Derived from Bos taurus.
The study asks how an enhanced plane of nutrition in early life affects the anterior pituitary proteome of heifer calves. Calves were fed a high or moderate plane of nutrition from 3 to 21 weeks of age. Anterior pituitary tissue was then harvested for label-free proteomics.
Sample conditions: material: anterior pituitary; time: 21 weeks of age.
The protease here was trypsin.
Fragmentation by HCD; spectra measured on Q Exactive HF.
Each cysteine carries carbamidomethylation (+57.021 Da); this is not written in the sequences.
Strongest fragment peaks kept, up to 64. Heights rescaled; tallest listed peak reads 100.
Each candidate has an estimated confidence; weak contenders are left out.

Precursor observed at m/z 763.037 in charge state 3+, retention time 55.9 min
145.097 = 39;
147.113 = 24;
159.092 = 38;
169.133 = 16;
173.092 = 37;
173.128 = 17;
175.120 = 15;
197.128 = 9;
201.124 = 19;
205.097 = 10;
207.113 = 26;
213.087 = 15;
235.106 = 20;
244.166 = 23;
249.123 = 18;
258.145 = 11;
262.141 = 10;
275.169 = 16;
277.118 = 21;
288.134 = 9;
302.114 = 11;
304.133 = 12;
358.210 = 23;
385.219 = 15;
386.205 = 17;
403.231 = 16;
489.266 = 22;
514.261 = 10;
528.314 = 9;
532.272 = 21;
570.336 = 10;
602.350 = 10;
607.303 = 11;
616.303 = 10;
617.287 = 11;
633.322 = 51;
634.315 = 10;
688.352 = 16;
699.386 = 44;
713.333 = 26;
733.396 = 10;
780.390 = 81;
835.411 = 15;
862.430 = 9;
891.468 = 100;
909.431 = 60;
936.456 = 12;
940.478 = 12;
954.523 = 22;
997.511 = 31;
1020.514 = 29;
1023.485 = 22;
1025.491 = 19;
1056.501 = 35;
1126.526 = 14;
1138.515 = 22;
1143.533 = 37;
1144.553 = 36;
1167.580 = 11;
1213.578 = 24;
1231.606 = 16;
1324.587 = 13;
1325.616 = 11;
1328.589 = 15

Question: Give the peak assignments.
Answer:
m/z 147.113: y1 +K
m/z 275.169: y2 +Q
m/z 403.231: y3 +Q
m/z 532.272: y4 +E
m/z 633.322: y5 +T
m/z 780.390: y6 +F
m/z 909.431: y7 +E
m/z 1056.501: y8 +F
m/z 1143.533: y9 +S
m/z 173.092: b2 +TA
m/z 570.336: b5 +LQR
m/z 699.386: b6 +E
m/z 940.478: b9 +PGS
m/z 997.511: b10 +G
m/z 1231.606: b12 +FS
m/z 616.303: b12 2+
m/z 258.145: y2-NH3
m/z 385.219: y3-H2O
m/z 386.205: y3-NH3
m/z 514.261: y4-H2O
m/z 607.303: b12-H2O 2+
m/z 145.097: a2
m/z 205.097: int GF
m/z 207.113: int FS-CO
m/z 235.106: int FS
m/z 249.123: int FT
m/z 277.118: int FE

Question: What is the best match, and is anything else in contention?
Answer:
  TALQREPGSGFSFEFTEQQK	99%

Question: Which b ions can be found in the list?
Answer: b2, b5, b6, b9, b10 and b12.

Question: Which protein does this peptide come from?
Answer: Medium-chain specific acyl-CoA dehydrogenase, mitochondrial (ACADM, Q3SZB4), residues 27 to 46.